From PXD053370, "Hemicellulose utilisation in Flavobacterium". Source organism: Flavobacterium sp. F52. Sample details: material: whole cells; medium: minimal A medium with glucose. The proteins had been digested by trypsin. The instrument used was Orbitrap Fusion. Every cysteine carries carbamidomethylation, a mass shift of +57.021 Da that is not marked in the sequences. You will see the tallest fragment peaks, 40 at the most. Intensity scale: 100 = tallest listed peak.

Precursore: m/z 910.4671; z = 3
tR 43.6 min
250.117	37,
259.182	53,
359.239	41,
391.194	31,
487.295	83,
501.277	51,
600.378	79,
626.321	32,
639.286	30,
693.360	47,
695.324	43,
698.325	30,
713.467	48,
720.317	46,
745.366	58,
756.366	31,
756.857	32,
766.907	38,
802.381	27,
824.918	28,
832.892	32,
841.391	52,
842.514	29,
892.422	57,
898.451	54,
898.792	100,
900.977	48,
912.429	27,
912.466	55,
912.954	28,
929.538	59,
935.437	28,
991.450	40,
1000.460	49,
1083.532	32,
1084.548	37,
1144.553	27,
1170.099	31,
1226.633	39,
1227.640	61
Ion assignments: {"250.117": "a2", "359.239": "y3", "391.194": "b3", "487.295": "y4", "600.378": "y5", "626.321": "b11^2", "713.467": "y6", "720.317": "b6", "756.366": "b13^2", "841.391": "b15-H2O^2", "842.514": "y7", "892.422": "b16-NH3^2", "929.538": "y8", "935.437": "b17-H2O^2", "1000.460": "b18-NH3^2", "1083.532": "b9", "1170.099": "y21^2", "1226.633": "y22^2"}
Leading candidate: NYIEEAIHIPAMESTTSELIQAIR
Certainty: very strong, 99%
Theoretical neutral mass: 2728.3742 Da
Matched intensity: 46%
Observed mass: 2728.379 Da
Order taken from the database: N1-Y2, E4-A6, I7-I9, P10-A11, M12-E13, S14-T16, A22-R24